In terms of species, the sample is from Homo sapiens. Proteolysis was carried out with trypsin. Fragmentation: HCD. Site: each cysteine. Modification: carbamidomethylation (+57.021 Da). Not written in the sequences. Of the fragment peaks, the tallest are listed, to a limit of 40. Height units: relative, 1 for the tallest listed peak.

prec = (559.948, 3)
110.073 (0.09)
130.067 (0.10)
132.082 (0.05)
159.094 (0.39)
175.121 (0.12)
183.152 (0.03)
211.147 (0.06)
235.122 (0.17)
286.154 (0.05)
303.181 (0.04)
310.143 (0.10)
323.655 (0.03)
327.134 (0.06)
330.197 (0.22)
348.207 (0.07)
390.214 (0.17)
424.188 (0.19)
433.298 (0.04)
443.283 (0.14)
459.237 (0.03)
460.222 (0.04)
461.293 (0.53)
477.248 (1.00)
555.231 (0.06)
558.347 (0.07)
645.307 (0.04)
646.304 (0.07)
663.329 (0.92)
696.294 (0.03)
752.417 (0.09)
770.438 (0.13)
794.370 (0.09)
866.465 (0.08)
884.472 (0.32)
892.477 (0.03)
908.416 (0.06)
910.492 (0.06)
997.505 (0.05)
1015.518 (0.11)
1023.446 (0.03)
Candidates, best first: {"HPLLPPDNMWSSQR": "99%"}
Modifications: none | Elemental formula: C74H112N22O21S | Calculated monoisotopic mass: 1676.8093 Da | Matched intensity: 93% | Bond coverage: 12 of 13 | Observed mass: 1676.822 Da
Peak annotations:
mz,ion
175.12,y1
303.18,y2
390.21,y3
477.25,y4
663.33,y5
794.37,y6
908.42,y7
1023.45,y8
235.12,b2
348.21,b3
461.29,b4
558.35,b5
884.47,b8
1015.52,b9
286.15,y2-NH3
459.24,y4-H2O
460.22,y4-NH3
646.30,y5-NH3
323.66,y5-NH3^2+
330.20,b3-H2O
443.28,b4-H2O
752.42,b7-H2O
866.47,b8-H2O
997.51,b9-H2O
433.30,a4
183.15,PL-CO internal
211.15,PL internal
310.14,PPD internal
327.13,PDN internal
424.19,PPDN internal
555.23,PPDNM internal
110.07,imm. H
159.09,imm. W